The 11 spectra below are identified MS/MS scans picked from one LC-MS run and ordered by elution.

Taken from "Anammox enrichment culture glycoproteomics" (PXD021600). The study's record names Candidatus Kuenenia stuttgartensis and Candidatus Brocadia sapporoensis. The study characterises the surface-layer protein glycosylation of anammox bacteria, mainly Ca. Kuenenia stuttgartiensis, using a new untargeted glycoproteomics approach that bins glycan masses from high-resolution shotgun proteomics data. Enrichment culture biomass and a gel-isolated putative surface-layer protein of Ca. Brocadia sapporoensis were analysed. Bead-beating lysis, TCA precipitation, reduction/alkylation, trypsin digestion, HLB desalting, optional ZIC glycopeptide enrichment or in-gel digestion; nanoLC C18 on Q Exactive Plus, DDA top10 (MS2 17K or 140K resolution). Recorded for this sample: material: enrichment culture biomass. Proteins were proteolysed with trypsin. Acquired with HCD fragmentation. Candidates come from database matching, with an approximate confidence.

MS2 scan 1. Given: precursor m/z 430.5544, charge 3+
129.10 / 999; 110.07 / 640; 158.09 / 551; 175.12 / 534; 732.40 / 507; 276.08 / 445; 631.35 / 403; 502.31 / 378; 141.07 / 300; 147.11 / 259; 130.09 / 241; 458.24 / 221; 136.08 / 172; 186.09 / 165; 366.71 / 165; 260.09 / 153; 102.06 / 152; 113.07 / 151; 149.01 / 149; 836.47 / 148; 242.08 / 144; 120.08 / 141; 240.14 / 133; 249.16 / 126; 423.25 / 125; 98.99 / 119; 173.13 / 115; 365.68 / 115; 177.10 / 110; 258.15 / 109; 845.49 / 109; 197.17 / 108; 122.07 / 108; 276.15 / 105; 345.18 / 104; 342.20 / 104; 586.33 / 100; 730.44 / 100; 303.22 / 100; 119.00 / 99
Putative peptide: NADGSLTEAQKR
Confidence: 0.99
Assigned peaks: y1 +R 175.12 | y2 +K 303.22 | y4 +AQ 502.31 | y5 +E 631.35 | y6 +T 732.40 | y6²⁺ 366.71 | y7 +L 845.49 | y7²⁺ 423.25 | b2 +NA 186.09 | a2 158.09 | internal GSL-H2O 240.14 | internal DGS-H2O 242.08 | internal GSL 258.15 | internal DGS 260.09 | imm E 102.06

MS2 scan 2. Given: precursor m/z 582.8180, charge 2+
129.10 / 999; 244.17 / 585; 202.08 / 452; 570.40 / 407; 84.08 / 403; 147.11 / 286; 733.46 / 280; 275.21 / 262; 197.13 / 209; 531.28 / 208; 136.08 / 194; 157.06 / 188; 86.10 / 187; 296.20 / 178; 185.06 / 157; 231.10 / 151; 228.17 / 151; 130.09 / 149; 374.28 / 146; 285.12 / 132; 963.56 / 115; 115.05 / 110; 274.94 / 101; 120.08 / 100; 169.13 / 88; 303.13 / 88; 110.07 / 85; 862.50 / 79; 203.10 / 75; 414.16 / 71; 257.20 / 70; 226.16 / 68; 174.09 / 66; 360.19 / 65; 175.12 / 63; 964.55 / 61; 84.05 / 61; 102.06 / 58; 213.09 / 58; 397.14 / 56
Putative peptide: SNTEYPVVKK
Confidence: 0.99
Assigned peaks: y1 +K 147.11 | y2 +K 275.21 | y3 +V 374.28 | y5 +PV 570.40 | y6 +Y 733.46 | y7 +E 862.50 | y8 +T 963.56 | b2 +SN 202.08 | b3 +T 303.13 | y1-H2O 129.10 | y1-NH3 130.09 | y2-H2O 257.20 | b2-NH3 185.06 | b3-H2O 285.12 | b4-H2O 414.16 | a2 174.09 | internal PVV 296.20 | internal YPV 360.19 | imm E-H2O 84.05 | imm K-NH3 84.08 | imm E 102.06 | imm Y 136.08

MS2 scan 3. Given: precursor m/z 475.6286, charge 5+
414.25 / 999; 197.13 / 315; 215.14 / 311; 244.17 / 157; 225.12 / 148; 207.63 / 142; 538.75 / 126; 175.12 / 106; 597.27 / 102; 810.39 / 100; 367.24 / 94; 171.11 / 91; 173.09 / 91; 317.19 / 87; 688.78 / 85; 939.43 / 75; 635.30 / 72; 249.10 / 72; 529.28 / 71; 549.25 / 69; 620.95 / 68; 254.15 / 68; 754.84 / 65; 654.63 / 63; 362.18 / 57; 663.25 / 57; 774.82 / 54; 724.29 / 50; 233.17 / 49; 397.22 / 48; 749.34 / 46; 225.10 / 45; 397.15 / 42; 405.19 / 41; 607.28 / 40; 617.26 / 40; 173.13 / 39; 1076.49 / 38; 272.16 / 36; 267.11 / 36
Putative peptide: ELGITAGSHSAHHHESGHDPAAR
Confidence: 0.99
Assigned peaks: y1 +R 175.12 | y3 +AA 317.19 | y4 +P 414.25 | y4²⁺ 207.63 | y5 +D 529.28 | y7²⁺ +GH 362.18 | y8 +S 810.39 | y9 +E 939.43 | y10 +H 1076.49 | y10²⁺ 538.75 | y11²⁺ +H 607.28 | y11³⁺ 405.19 | y14²⁺ +SAH 754.84 | y15³⁺ +H 549.25 | y17³⁺ +GS 597.27 | y18³⁺ +A 620.95 | y19³⁺ +T 654.63 | y4-NH3 397.22 | b2-H2O 225.12 | a2 215.14 | a3 272.16 | internal LG 171.11 | internal TA 173.09 | internal SH 225.10 | internal HE-H2O 249.10 | internal HE 267.11 | internal SGHD 397.15

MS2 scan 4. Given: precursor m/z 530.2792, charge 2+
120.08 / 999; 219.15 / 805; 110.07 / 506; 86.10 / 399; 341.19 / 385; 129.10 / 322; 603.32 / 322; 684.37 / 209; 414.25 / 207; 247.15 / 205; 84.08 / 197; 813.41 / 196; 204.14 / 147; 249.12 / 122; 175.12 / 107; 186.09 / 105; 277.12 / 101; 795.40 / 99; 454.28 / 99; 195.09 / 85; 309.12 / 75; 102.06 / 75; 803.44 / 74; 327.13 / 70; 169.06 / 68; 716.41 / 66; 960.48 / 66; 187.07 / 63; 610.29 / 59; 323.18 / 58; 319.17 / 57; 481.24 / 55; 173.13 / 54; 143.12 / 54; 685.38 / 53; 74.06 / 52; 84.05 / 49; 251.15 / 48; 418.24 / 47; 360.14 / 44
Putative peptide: VFETEIHGK
Confidence: 0.99
Assigned peaks: y2 +GK 204.14 | y3 +H 341.19 | y4 +I 454.28 | y6 +TE 684.37 | y7 +E 813.41 | y8 +F 960.48 | b2 +VF 247.15 | y1-H2O 129.10 | y3-H2O 323.18 | y7-H2O 795.40 | a2 219.15 | internal HG 195.09 | internal FE-CO 249.12 | internal IH 251.15 | internal FE 277.12 | internal ETE 360.14 | internal TEIH 481.24 | imm T 74.06 | imm E-H2O 84.05 | imm K-NH3 84.08 | imm L/I 86.10 | imm E 102.06 | imm H 110.07 | imm F 120.08
Likely co-fragmented peptide: EGASIGQVGSR (2+), giving y1 175.12 | b2 187.07 | y3 319.17 | y4 418.24 | y6 603.32 | y7 716.41 | y8 803.44

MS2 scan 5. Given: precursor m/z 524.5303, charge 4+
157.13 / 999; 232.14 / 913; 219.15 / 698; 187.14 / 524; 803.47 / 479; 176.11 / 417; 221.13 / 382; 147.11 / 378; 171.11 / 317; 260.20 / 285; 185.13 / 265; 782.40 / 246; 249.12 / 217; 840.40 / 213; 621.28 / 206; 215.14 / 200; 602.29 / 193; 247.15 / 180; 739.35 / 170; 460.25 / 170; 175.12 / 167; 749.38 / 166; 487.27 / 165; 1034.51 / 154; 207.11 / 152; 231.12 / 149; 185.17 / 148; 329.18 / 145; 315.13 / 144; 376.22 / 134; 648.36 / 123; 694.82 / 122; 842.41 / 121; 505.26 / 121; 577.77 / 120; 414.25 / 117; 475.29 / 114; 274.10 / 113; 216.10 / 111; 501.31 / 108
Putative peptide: AVFTITGDKKTETENAEIK
Confidence: 0.90
Assigned peaks: y1 +K 147.11 | y2 +I 260.20 | y9 1034.51 | y14²⁺ 782.40 | b2 +AV 171.11

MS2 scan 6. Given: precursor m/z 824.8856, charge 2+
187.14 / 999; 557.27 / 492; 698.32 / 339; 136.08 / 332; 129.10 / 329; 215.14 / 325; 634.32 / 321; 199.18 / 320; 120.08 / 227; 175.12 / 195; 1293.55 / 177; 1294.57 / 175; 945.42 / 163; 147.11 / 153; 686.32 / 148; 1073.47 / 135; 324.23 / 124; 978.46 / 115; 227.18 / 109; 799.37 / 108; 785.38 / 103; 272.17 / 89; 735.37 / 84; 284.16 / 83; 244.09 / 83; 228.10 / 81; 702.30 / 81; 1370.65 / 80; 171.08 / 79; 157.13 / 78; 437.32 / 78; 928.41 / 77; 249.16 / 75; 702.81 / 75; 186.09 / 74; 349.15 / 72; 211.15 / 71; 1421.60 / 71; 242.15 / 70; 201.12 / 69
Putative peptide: TISTGFNETPM[Oxidation]GSYK
Confidence: 0.90
Assigned peaks: y1 +K 147.11 | y6 698.32 | y7 +T 799.37 | y8 +E 928.41 | b2 +TI 215.14 | y1-H2O 129.10 | y6-CH4SO 634.32 | y7-CH4SO 735.37 | y9-CH4SO 978.46 | b3-H2O 284.16 | a2 187.14 | imm F 120.08 | imm Y 136.08

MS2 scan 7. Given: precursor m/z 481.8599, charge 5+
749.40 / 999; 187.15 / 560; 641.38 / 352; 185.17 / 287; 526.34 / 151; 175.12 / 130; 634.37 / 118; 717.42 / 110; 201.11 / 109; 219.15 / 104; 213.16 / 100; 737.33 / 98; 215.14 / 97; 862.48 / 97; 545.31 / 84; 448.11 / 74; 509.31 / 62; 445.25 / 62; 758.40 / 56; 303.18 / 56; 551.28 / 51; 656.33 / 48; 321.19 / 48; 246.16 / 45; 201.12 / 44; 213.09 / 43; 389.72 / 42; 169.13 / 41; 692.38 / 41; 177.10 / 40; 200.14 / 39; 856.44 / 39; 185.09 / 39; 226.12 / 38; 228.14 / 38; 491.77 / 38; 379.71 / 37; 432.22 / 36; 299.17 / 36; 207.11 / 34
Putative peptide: KVLNAIDPDKDVDGFHPVNVGR
Confidence: 0.90
Assigned peaks: y1 +R 175.12 | y4 +NVG 445.25 | y6 +PV 641.38 | y6²⁺ 321.19 | y7²⁺ +H 389.72 | y9²⁺ +GF 491.77 | y12²⁺ +DVD 656.33 | y15³⁺ +PDK 551.28 | b5 526.34 | b4-H2O²⁺ 219.15 | b5-NH3 509.31 | internal LNA 299.17

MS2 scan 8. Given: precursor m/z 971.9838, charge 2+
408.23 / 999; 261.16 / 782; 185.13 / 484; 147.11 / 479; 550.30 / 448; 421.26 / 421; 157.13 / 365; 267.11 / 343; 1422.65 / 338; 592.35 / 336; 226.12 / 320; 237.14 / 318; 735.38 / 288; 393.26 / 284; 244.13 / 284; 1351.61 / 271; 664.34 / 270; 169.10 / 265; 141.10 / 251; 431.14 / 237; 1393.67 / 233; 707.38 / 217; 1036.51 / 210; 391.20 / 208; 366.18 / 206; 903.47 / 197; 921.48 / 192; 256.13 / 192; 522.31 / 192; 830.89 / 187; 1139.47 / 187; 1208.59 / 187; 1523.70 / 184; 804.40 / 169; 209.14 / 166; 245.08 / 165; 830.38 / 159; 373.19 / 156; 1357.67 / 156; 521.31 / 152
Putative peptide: AIVHENASVDEADAIFNK
Confidence: 0.99
Assigned peaks: y1 +K 147.11 | y2 +N 261.16 | y3 +F 408.23 | y4 +I 521.31 | y5 +A 592.35 | y6 +D 707.38 | y11 1208.59 | y13 +NA 1393.67 | y15²⁺ +HE 830.38 | b2 +AI 185.13 | b4 +VH 421.26 | b5 +E 550.30 | b6 +N 664.34 | b7 +A 735.38 | b9 +SV 921.48 | b10 +D 1036.51 | b13 +EAD 1351.61 | b14 +A 1422.65 | y2-NH3 244.13 | y3-NH3 391.20 | b8-H2O 804.40 | b9-H2O 903.47 | a2 157.13 | a4 393.26 | internal VH-CO 209.14 | internal VH 237.14 | internal DE 245.08 | internal HE 267.11 | internal VHE 366.18 | internal DEAD 431.14 | y15²⁺ isotope 830.89

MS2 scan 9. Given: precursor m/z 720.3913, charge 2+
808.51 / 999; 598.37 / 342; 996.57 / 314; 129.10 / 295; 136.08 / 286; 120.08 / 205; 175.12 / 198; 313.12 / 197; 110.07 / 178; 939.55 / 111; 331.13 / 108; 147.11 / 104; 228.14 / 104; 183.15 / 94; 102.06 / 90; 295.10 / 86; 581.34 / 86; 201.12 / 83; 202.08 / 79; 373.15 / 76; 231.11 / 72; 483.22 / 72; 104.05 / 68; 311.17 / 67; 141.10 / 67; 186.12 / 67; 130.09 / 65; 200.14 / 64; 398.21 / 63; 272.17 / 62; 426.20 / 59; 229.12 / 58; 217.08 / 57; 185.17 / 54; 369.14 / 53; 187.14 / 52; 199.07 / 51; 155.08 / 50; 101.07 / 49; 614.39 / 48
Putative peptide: ESNLGMPIPGGVIR
Confidence: 0.99
Assigned peaks: y1 +R 175.12 | y6 598.37 | y8 +PI 808.51 | y9 +M 939.55 | y10 +G 996.57 | b2 +ES 217.08 | b3 +N 331.13 | y6-NH3 581.34 | b2-H2O 199.07 | b3-H2O 313.12 | b4-H2O 426.20 | b5-H2O 483.22 | a1 102.06 | internal PG 155.08 | internal NL-CO 200.14 | internal SN 202.08 | internal NL 228.14 | internal PGGV 311.17 | imm M 104.05

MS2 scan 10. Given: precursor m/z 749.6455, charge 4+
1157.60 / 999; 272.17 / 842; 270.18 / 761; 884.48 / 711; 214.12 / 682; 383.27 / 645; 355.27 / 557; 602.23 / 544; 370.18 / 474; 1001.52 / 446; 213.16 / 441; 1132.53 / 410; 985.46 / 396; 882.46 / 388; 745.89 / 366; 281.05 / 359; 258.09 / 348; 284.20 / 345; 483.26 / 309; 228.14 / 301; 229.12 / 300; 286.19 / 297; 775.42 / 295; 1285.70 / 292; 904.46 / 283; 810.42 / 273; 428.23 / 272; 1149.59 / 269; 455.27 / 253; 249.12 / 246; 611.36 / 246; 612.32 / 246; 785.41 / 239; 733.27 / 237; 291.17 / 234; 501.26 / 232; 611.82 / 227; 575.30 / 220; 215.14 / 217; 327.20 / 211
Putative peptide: IVGLIPC[Carbamidomethyl]TENMPGGSAIKPGDIVTFHSGK
Confidence: 0.90
Assigned peaks: y3 +SGK 291.17 | y4 +H 428.23 | y5 +F 575.30 | y7 +VT 775.42 | y11 1157.60 | y12 +K 1285.70 | y18²⁺ 884.48 | b2 +IV 213.16 | b3 +G 270.18 | b4 +L 383.27 | a4 355.27 | internal GLI 284.20 | internal PGGSA 370.18 | internal PGGSAI 483.26 | internal PC[Carbamidomethyl]TEN 602.23 | internal PC[Carbamidomethyl]TENM 733.27

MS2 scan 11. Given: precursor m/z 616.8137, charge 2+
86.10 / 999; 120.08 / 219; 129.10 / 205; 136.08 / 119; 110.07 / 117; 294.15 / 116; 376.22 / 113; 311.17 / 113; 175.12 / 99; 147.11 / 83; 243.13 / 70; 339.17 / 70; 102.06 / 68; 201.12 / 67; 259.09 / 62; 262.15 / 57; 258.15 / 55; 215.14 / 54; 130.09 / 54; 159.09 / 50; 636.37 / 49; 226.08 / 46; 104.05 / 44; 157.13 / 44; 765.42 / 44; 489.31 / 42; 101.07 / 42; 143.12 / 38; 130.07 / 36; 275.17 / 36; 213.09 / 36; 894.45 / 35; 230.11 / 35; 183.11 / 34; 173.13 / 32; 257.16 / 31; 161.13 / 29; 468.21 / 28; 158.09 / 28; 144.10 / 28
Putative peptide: [Gln->pyro-Glu]-QNIEEFLTQK
Confidence: 0.99
Assigned peaks: y1 +K 147.11 | y2 +Q 275.17 | y3 +T 376.22 | y4 +L 489.31 | y5 +F 636.37 | y6 +E 765.42 | b2 +[Gln->pyro-Glu]-QN 226.08 | b3 +I 339.17 | b4 +E 468.21 | y1-H2O 129.10 | y1-NH3 130.09 | y2-H2O 257.16 | y2-NH3 258.15 | a3 311.17 | internal LT 215.14 | internal TQ 230.11 | internal IE 243.13 | internal EE 259.09 | imm L/I 86.10 | imm Q 101.07 | imm E 102.06 | imm F 120.08